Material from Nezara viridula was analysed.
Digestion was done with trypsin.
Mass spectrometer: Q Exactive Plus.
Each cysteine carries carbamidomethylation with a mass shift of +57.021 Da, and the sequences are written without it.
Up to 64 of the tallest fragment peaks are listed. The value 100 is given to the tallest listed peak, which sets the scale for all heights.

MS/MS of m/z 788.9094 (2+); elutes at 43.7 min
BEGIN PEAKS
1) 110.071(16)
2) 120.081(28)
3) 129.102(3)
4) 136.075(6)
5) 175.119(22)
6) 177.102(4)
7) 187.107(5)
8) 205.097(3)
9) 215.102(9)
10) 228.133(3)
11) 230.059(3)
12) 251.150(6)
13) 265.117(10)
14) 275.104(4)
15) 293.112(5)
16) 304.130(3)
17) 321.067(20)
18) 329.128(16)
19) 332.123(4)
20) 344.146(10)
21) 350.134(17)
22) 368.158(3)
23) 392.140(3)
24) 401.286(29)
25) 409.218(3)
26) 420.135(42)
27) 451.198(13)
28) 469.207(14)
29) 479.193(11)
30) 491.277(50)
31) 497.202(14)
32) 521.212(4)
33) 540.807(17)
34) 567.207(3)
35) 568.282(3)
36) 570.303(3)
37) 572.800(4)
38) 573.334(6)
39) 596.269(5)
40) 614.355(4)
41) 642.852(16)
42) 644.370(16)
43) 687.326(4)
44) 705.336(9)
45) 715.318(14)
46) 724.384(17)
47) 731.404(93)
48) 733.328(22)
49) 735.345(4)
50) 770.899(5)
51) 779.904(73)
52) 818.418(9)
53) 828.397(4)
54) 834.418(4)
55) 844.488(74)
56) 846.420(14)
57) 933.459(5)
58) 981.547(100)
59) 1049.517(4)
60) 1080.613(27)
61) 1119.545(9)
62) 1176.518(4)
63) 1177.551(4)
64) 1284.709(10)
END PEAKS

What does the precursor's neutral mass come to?
1575.804 Da, the result of (m/z minus 1.00728) times 2.

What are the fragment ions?
175.119: y1 +R; 401.286: y3 +LL; 573.334: y5 +GD; 644.370: y6 +A; 731.404: y7 +S; 844.488: y8 +L; 981.547: y9 +H; 491.277: y9++; 1080.613: y10 +V; 540.807: y10++; 1284.709: y12 +GF; 642.852: y12++; 724.384: y13++ +Y; 293.112: b2 +EY; 350.134: b3 +G; 497.202: b4 +F; 596.269: b5 +V; 733.328: b6 +H; 846.420: b7 +L; 1176.518: b11; 275.104: b2-H2O; 332.123: b3-H2O; 479.193: b4-H2O; 715.318: b6-H2O; 828.397: b7-H2O; 265.117: a2; 469.207: a4; 705.336: a6; 818.418: a7; 779.904: p-H2O++; 177.102: GF-CO internal; 205.097: GF internal; 251.150: HL internal; 368.158: YGF internal; 409.218: HLSA internal; 110.071: imm. H; 120.081: imm. F; 136.075: imm. Y

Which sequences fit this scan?
EYGFVHLSAGDLLR (99%)

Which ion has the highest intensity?
The ion observed at m/z 981.547 is y9. It represents the last 9 residues (HLSAGDLLR), charge 1+.

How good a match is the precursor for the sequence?
-0.2 ppm, based on a calculated m/z of 788.9095.